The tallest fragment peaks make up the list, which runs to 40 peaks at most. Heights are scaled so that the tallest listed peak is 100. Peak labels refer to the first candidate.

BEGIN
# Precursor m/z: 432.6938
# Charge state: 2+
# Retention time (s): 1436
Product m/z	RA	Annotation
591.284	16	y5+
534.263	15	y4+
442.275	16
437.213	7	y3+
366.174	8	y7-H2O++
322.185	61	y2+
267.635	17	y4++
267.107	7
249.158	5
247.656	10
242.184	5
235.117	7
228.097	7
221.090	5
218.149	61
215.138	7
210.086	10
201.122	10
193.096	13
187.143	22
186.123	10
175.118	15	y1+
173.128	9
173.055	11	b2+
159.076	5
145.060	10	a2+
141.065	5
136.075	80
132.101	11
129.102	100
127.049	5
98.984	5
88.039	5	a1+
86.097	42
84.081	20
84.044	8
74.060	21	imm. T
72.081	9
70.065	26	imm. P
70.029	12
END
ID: N(deam)GTGPDFR (0.98)
Mass error: -5.0 ppm
Bonds covered: 6 of 7
From protein: Plastocyanin-like domain-containing protein (NITMOv2_3660, A0A0K2GHG0)
Location: 329-336
Organism: Nitrospira moscoviensis
Observed mass: 863.373 Da
Order not shown by the fragments: N1-G2

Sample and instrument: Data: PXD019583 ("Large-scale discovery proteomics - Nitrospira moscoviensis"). The sample analysed here came from Nitrospira moscoviensis. Experimental condition: run type: fraction series; strain: M-1; genome: NZ_CP011801.1; material: cells; medium: NOB mineral salts medium with nitrite; setting: membrane bioreactor, steady state; extract: soluble protein fraction, high pH reversed-phase fractionated; fraction: high pH fraction 2. Peptides were generated by digestion with trypsin. MS instrument: Q Exactive.